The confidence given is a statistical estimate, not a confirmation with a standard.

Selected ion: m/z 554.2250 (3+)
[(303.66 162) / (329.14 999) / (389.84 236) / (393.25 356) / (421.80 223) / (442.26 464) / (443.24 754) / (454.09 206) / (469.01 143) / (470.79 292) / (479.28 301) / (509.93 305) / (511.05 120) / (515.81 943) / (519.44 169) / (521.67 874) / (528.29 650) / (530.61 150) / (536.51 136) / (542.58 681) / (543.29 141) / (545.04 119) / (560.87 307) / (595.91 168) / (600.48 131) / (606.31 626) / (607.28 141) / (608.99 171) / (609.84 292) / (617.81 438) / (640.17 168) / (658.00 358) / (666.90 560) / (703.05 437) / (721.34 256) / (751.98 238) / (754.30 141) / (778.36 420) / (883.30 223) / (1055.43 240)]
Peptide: KAS(+79.97)GSENEGDYNPGR, probability 0.65; alternatively KASGS(+79.97)ENEGDYNPGR, probability 0.30
Protein match: DNA topoisomerase 2-beta (TOP2B, Q02880)
Species: Homo sapiens
Neutral mass: 1659.653 Da
Ions assigned, taking the likeliest candidate: [(303.66, "y5^2"), (329.14, "y3"), (389.84, "y7^2"), (393.25, "b8-H3PO4^2"), (421.80, "b9-H3PO4^2"), (442.26, "b8^2"), (443.24, "y4"), (454.09, "y8^2"), (470.79, "b9^2"), (479.28, "b10-H3PO4^2"), (519.44, "b10-H2O^2"), (521.67, "prec-H3PO4^3"), (528.29, "b10^2"), (560.87, "b11-H3PO4^2"), (606.31, "y5"), (607.28, "y5 iso1"), (609.84, "b11^2"), (617.81, "b12-H3PO4^2"), (640.17, "b6"), (666.90, "b12^2"), (721.34, "y6"), (754.30, "b7"), (778.36, "y7"), (883.30, "b8"), (1055.43, "b10")]

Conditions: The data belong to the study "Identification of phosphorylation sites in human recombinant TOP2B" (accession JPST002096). The analysed material came from Homo sapiens. Sample conditions: strain: HEK293 (protein source); material: recombinant deubiquitinated TOP2B protein, gel band; method: nano C18 LC-MS/MS, LTQ-Orbitrap Velos Pro, CID top-10. The protease here was trypsin. Method used for fragmentation: CID. MS2 resolution: low (0.5 m/z tolerance).